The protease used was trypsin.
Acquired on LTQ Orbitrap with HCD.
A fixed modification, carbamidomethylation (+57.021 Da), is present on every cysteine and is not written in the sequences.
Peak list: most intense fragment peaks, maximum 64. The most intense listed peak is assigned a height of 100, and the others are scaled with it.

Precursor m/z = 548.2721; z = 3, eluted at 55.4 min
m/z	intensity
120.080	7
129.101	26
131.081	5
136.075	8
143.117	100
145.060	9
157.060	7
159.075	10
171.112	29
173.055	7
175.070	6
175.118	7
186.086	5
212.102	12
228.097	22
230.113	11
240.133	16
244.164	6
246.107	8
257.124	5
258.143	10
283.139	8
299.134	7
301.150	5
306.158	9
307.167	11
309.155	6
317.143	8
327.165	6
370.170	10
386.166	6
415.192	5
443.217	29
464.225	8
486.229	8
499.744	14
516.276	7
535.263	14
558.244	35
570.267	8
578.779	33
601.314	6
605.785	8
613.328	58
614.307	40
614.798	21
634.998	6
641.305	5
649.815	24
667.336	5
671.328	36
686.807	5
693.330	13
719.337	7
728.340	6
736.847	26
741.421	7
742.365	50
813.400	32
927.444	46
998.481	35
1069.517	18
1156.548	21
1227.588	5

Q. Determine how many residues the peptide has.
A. Residue count: 17.

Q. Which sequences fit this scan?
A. GLSSAASAANAAIDHMR
Confidence: almost certain

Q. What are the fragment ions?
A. 131.08 = int SA-CO; 143.12 = a2; 157.06 = int SS-H2O; 159.08 = int SA; 171.11 = b2; 175.07 = int SS; 175.12 = y1; 186.09 = int AN; 212.10 = int SAA-H2O; 228.10 = int SSA-H2O; 230.11 = int SAA; 240.13 = b3-H2O; 246.11 = int SSA; 257.12 = int AAN; 258.14 = b3; 301.15 = int AASA; 306.16 = y2; 317.14 = int SSAA; 327.17 = b4-H2O; 443.22 = y3; 464.23 = y8^2+; 499.74 = y9^2+; 535.26 = y10^2+; 558.24 = y4; 570.27 = y11-NH3^2+; 578.78 = y11^2+; 605.79 = y12-NH3^2+; 641.31 = y13-NH3^2+; 649.82 = y13^2+; 671.33 = y5; 693.33 = y14^2+; 728.34 = y15-NH3^2+; 736.85 = y15^2+; 742.37 = y6; 813.40 = y7; 927.44 = y8; 998.48 = y9; 1069.52 = y10; 1156.55 = y11; 1227.59 = y12

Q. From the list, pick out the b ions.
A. b2 and b3.

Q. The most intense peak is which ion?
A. Peak m/z 143.117 -> a2: the first 2 residues (GL), charge 1+, minus CO.